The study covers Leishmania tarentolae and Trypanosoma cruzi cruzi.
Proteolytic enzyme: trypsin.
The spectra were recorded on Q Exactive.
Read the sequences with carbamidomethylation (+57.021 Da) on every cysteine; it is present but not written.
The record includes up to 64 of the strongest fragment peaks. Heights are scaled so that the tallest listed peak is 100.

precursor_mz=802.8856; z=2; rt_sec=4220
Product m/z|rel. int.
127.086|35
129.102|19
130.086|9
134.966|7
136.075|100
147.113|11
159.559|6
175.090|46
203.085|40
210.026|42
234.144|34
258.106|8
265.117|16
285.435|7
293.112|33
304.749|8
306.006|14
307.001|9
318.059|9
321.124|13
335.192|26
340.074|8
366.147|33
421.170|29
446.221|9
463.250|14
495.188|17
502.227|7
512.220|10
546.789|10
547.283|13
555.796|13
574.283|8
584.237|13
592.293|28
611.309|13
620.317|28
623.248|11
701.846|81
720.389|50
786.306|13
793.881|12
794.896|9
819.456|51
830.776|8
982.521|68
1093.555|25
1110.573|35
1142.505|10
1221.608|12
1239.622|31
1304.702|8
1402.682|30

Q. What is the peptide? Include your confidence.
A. AMYEQYVKEQTSK - 0.99

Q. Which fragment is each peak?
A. y1 147.113 | y2 234.144 | y3 335.192 | y4 463.250 | y5 592.293 | y6 720.389 | y7 819.456 | y8 982.521 | y9 1110.573 | y9^2 555.796 | y10 1239.622 | y10^2 620.317 | y11 1402.682 | y11^2 701.846 | b2 203.085 | b3 366.147 | b4 495.188 | b5 623.248 | b6 786.306 | b9 1142.505 | y1-18 129.102 | y1-17 130.086 | y4-17 446.221 | y5-18 574.283 | y9-17 1093.555 | y9-18^2 546.789 | y9-17^2 547.283 | y10-18 1221.608 | y10-18^2 611.309 | a2 175.090 | parent-18^2 793.881 | internal EQ 258.106 | internal YE-28 265.117 | internal YE 293.112 | internal YEQ 421.170 | internal YEQY 584.237 | immonium Y 136.075

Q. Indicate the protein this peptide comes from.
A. Uncharacterized protein (C3747_136g108, A0A2V2W9E3, Trypanosoma cruzi), residues 692 to 704 (not unique: other genes encoding it, 3).